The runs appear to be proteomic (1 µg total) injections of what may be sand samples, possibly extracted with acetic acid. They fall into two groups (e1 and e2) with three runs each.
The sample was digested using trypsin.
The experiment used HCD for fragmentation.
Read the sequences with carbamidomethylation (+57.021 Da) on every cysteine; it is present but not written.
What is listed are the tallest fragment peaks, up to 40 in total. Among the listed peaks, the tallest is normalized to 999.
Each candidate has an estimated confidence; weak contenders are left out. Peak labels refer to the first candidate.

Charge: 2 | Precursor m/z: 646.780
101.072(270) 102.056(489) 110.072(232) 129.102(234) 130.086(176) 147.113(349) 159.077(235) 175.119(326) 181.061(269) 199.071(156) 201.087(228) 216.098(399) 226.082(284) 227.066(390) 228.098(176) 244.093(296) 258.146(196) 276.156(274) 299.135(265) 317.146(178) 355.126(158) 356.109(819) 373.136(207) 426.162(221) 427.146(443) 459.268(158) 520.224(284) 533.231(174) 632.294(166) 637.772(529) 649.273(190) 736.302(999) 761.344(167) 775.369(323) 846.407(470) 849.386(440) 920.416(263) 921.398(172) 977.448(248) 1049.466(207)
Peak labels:
736.302 y6+
356.109 b3-NH3+
637.772 p-H2O++
102.056 imm(E)
427.146 b4-NH3+
849.386 y7+
216.098 a2+
227.066 b2-NH3+
147.113 y1+
244.093 b2+
226.082 b2-H2O+
520.224 y4+
276.156 y2+
101.072 a1+
920.416 y8+
129.102 y1-H2O+
201.087 int. EA
426.162 b4-H2O+
373.136 b3+
1049.466 y9+
258.146 y2-H2O+
649.273 y5+
130.086 y1-NH3+
355.126 b3-H2O+
Matches:
#1 QDEALSEDEEK [0.99]
Modified residues: none; Chemical formula: C51H81N13O26; Calculated monoisotopic mass: 1291.5416 Da; Cleavages seen: 8 of 10; Stretches of unproven order: Q1-D2, D8-E9